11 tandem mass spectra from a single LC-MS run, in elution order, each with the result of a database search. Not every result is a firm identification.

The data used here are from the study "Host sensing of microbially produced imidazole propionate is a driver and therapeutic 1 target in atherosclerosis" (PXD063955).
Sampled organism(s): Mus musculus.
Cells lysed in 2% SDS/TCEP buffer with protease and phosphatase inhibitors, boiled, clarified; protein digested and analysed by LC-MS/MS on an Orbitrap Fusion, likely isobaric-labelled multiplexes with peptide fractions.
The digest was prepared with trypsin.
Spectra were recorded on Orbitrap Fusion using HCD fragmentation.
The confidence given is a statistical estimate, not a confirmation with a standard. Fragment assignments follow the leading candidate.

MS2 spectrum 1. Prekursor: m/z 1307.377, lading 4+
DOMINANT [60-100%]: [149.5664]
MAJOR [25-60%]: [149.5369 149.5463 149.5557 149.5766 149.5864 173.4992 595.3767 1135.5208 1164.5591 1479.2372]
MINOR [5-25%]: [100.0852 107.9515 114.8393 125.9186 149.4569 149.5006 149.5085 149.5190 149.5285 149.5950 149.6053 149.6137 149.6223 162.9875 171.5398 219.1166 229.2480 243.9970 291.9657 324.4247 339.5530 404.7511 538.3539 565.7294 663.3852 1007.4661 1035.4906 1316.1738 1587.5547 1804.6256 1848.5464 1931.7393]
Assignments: y(2) = 538.35; y(3) = 595.38; y(19)++ = 1316.17; y(22)++ = 1479.24; b(3) = 663.39; b(7) = 1164.56; b(14)++ = 1007.47; b(16)++ = 1135.52
ID: (tmtpro)-MQVDQEEPHTEEQQQQPQTPAENK(tmtpro)AESEEMETSQAGSK(tmtpro) - 60%
Precursor neutral mass: 5225.479 Da

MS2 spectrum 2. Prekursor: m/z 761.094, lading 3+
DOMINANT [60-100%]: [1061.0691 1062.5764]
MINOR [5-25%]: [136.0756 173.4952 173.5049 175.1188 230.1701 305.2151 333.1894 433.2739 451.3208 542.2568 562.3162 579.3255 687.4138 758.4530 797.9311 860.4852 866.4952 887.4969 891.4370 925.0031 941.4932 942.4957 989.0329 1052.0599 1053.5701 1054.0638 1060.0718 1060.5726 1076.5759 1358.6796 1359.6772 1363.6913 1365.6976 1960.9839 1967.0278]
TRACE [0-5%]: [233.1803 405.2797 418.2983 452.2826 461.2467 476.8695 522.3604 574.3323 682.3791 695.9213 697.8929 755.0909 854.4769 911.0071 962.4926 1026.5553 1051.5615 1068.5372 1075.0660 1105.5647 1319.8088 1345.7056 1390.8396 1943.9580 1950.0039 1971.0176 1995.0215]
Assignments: y(1) = 175.12; y(3) = 333.19; y(4) = 461.25; y(5) = 574.33; y(6) = 687.41; y(7) = 758.45; y(8) = 887.50; y(9) = 1319.81; y(10) = 1390.84; y(10)++ = 695.92; y(13)++ = 860.49; y(14)++ = 925.00; b(1) = 433.27; b(2) = 562.32; b(5) = 891.44; b(7)++ = 697.89; b(9)++ = 797.93; b(10)++ = 854.48; b(11)++ = 911.01; a(1) = 405.28; precursor-H2O+++ = 755.09; whole tag = 305.22
ID: (tmtpro)-QEAEEAK(tmtpro)EALLQASR - 99%
Calculated mass: 2280.2571 Da
Precursor neutral mass: 2280.260 Da
Order taken from the database: A3-E5, A13-S14

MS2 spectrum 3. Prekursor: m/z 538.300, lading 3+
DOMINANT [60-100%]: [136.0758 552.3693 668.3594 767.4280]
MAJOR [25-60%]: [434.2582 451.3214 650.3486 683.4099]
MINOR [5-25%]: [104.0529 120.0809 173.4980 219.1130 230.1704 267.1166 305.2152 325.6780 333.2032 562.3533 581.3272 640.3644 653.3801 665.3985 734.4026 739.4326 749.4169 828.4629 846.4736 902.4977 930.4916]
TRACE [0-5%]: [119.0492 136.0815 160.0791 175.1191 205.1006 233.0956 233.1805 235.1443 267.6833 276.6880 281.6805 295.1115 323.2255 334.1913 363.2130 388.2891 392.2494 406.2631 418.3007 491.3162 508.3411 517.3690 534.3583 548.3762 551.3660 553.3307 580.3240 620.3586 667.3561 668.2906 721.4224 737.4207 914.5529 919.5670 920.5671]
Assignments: y(1) = 451.32; y(2) = 552.37; y(2)++ = 276.69; y(3) = 683.41; y(4) = 846.47; b(1) = 434.26; b(2) = 581.33; b(3) = 668.36; b(4) = 767.43; b(5) = 930.49; y(2)-H2O = 534.36; y(2)-H2O++ = 267.68; y(3)-H2O = 665.40; y(3)-H2O++ = 333.20; y(4)-H2O = 828.46; b(3)-H2O = 650.35; b(4)-H2O = 749.42; a(1) = 406.26; a(2) = 553.33; a(3) = 640.36; a(4) = 739.43; a(5) = 902.50; internal MT-CO = 205.10; internal MT = 233.10; internal YM-CO = 267.12; internal YM = 295.11; M immonium = 104.05; F immonium = 120.08; Y immonium = 136.08; whole tag = 305.22
ID: (tmtpro)-EFSVYMTK(tmtpro) - 99%
Calculated mass: 1611.8828 Da
Precursor neutral mass: 1611.878 Da
Order taken from the database: none

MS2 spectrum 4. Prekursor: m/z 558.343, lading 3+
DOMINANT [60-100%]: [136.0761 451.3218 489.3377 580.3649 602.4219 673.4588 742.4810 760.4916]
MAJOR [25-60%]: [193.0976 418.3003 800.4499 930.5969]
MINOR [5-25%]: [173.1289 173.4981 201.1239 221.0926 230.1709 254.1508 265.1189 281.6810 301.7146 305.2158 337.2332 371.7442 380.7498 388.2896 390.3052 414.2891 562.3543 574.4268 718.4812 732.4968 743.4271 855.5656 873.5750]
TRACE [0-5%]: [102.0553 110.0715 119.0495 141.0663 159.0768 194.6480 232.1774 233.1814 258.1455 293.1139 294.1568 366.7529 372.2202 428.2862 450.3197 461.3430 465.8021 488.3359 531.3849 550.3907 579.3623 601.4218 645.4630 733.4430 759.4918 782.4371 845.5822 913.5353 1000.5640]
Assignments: y(1) = 451.32; y(2) = 580.36; y(3) = 743.43; y(3)++ = 372.22; y(4) = 800.45; y(5) = 913.54; y(6) = 1000.56; b(1) = 418.30; b(2) = 489.34; b(3) = 602.42; b(4) = 673.46; b(5) = 760.49; b(6) = 873.58; b(7) = 930.60; y(2)-H2O = 562.35; y(2)-H2O++ = 281.68; y(4)-H2O = 782.44; b(5)-H2O = 742.48; b(6)-H2O = 855.57; a(1) = 390.31; a(2) = 461.34; a(3) = 574.43; a(4) = 645.46; a(5) = 732.50; a(6) = 845.58; internal AS-H2O = 141.07; internal AS = 159.08; internal SL-CO = 173.13; internal GY-CO = 193.10; internal SL = 201.12; internal GY = 221.09; internal SLG = 258.15; internal YE-CO = 265.12; internal YE = 293.11; E immonium = 102.06; Y immonium = 136.08; whole tag = 305.22
ID: (tmtpro)-LALASLGYEK(tmtpro) - 99%
Calculated mass: 1672.0057 Da
Precursor neutral mass: 1672.007 Da
Order taken from the database: none

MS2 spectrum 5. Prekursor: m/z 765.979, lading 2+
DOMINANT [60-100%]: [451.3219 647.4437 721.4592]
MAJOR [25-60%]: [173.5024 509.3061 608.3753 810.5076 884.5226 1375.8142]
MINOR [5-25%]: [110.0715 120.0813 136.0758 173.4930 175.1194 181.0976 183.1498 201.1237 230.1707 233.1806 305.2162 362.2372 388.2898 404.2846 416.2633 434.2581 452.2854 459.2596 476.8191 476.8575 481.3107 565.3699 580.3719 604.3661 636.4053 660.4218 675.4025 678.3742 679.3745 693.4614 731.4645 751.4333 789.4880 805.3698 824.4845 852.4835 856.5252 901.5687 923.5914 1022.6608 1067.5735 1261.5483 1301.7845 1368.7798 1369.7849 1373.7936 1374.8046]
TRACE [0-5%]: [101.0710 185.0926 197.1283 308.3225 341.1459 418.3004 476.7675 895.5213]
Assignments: y(1) = 451.32; y(3) = 647.44; y(4) = 810.51; y(5) = 923.59; y(6) = 1022.66; b(1) = 362.24; b(2) = 509.31; b(3) = 608.38; b(4) = 721.46; b(5) = 884.52; a(2) = 481.31; a(4) = 693.46; a(5) = 856.53; internal PV = 197.13; F immonium = 120.08; Y immonium = 136.08; whole tag = 305.22
ID: (tmtpro)-GFVLYPVK(tmtpro) - 99%
Calculated mass: 1529.9467 Da
Precursor neutral mass: 1529.943 Da
Order taken from the database: P6-V7

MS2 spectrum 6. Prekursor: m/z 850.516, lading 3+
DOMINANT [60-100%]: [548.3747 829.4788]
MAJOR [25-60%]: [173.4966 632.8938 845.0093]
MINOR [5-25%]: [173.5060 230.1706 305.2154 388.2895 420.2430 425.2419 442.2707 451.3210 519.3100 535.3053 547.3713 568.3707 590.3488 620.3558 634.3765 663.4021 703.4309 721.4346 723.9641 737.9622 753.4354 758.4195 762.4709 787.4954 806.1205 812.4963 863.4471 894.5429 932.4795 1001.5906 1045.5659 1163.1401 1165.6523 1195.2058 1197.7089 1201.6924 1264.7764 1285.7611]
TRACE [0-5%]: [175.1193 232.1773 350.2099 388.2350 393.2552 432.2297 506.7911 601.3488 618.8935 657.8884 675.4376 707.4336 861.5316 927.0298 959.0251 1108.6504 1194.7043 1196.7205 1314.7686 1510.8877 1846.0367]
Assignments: y(1) = 451.32; y(2) = 548.37; y(3) = 663.40; y(4) = 762.47; y(5) = 861.53; y(9) = 1285.76; b(1) = 420.24; b(2) = 519.31; b(3) = 590.35; b(4) = 703.43; b(5)++ = 568.37; b(6) = 1264.78; b(6)++ = 632.89; b(8)++ = 737.96; b(9)++ = 787.50; b(10)++ = 845.01; b(11)++ = 894.54; b(13)++ = 1001.59; a(4) = 675.44; internal PLVD = 425.24; whole tag = 305.22
ID: (tmtpro)-DVAIK(tmtpro)EPLVDVVDPK(tmtpro) - 99%
Calculated mass: 2548.5298 Da
Precursor neutral mass: 2548.526 Da
Order taken from the database: P7-L8

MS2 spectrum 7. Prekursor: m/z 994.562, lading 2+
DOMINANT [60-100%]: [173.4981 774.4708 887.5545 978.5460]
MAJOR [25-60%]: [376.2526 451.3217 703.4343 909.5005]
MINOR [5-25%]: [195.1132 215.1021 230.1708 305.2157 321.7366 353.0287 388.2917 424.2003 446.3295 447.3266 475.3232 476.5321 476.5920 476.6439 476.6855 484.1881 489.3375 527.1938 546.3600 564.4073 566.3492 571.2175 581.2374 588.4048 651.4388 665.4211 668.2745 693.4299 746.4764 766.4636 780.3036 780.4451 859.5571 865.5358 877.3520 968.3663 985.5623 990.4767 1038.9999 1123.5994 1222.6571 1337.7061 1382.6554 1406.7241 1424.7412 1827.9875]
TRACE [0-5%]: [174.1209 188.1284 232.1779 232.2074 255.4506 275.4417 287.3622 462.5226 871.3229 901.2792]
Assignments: y(1) = 451.32; y(2) = 564.41; y(3) = 651.44; y(4) = 766.46; y(5) = 865.54; b(2) = 475.32; b(3) = 546.36; b(4) = 693.43; b(6) = 909.50; b(8) = 1123.60; b(9) = 1222.66; b(10) = 1337.71; b(11) = 1424.74; b(11)-H2O = 1406.72; a(2) = 447.33; precursor-H2O++ = 985.56; whole tag = 305.22
ID: (tmtpro)-GLAFTDVDVDSIK(tmtpro) - 99%
Calculated mass: 1987.1123 Da
Precursor neutral mass: 1987.109 Da
Order taken from the database: G1-L2, T5-D6, V7-D8

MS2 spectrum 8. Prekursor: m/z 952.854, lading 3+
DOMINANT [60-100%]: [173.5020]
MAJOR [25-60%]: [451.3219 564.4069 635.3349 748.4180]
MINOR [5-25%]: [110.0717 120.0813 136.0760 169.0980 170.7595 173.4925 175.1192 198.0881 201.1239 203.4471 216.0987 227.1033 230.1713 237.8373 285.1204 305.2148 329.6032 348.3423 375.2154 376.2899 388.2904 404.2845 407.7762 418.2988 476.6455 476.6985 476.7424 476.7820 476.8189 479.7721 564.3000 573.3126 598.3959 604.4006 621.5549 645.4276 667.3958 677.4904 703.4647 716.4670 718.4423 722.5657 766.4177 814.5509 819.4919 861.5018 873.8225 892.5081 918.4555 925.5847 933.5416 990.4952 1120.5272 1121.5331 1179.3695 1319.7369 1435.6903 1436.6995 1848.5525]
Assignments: y(1) = 451.32; y(2) = 564.41; y(3) = 677.49; y(4) = 814.55; y(4)++ = 407.78; y(8)++ = 667.40; b(1) = 404.28; b(3) = 604.40; b(4) = 718.44; b(5) = 819.49; b(6) = 933.54; y(5)-NH3 = 925.58; a(1) = 376.29; H immonium = 110.07; Y immonium = 136.08; whole tag = 305.21
ID: (tmtpro)-VTVNTNM(ox)TDLNDYLQHILK(tmtpro) - 99%
Calculated mass: 2855.5348 Da
Precursor neutral mass: 2855.540 Da
Order taken from the database: T2-V3, M7-N11, D12-Q15

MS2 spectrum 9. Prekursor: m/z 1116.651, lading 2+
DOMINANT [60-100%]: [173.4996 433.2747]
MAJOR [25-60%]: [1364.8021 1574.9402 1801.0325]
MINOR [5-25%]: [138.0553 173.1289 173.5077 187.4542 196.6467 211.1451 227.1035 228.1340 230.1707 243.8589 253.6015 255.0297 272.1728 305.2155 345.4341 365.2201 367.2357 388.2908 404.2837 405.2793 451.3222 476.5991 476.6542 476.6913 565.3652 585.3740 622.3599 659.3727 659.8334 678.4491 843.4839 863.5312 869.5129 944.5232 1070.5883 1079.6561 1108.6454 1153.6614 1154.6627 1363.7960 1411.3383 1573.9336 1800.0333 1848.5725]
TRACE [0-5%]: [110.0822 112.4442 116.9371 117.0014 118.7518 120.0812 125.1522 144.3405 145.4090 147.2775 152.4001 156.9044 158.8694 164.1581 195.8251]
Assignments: y(2) = 272.17; y(5) = 585.37; y(11) = 1153.66; y(13) = 1363.80; y(15) = 1573.93; y(17) = 1800.03; b(1) = 433.27; b(3) = 659.37; b(5) = 869.51; b(7) = 1079.66; y(16)-NH3++ = 843.48; a(1) = 405.28; whole tag = 305.22; y(11) isotope = 1154.66
ID: (tmtpro)-QPEPLPLPLAASETLVPR - 90%
Calculated mass: 2231.2850 Da
Precursor neutral mass: 2231.287 Da
Order taken from the database: P2-E3, P4-L5, P6-L7, P8-E13, T14-V16, P17-R18

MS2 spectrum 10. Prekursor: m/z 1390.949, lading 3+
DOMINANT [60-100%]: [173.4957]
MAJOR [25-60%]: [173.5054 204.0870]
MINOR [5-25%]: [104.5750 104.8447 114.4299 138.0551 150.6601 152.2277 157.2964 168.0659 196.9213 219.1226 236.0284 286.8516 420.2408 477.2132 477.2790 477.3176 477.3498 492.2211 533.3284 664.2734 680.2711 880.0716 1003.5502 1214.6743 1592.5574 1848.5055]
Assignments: y(4) = 492.22; y(6) = 664.27; b(1) = 420.24; b(2) = 533.33; b(6) = 1003.55
ID: (tmtpro)-DLPPFEDESEGLLGTEGPM(ox)EEEEDGEELIGDGMER - 55%
Precursor neutral mass: 4169.825 Da

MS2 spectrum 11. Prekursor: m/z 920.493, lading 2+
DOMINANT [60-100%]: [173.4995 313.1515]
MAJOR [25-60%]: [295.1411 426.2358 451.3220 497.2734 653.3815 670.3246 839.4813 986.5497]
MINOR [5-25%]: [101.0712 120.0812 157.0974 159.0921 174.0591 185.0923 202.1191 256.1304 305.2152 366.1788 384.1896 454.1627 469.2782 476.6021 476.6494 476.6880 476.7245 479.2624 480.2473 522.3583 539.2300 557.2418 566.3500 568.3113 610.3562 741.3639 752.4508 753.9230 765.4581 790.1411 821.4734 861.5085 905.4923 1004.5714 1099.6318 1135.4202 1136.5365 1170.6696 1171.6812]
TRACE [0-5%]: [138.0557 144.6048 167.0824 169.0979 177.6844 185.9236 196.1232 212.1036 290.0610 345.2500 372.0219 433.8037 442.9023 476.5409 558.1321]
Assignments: y(1) = 451.32; y(2) = 566.35; y(3) = 653.38; y(4) = 752.45; y(5) = 839.48; y(6) = 986.55; y(7) = 1099.63; y(8) = 1170.67; b(1) = 174.06; b(5) = 557.24; b(6) = 670.32; b(7) = 741.36; y(5)-H2O = 821.47; b(5)-H2O = 539.23; internal APS = 256.13; internal PSQ-H2O = 295.14; internal PSQ = 313.15; internal APSQ = 384.19; internal PSQL = 426.24; internal PSQLA = 497.27; internal PSQLAL = 610.36; Q immonium = 101.07; F immonium = 120.08; whole tag = 305.22; y(8) isotope = 1171.68
ID: (ac)-MAPSQLALFSVSDK(tmtpro) - 99%
Calculated mass: 1838.9773 Da
Precursor neutral mass: 1838.971 Da
Order taken from the database: A2-Q5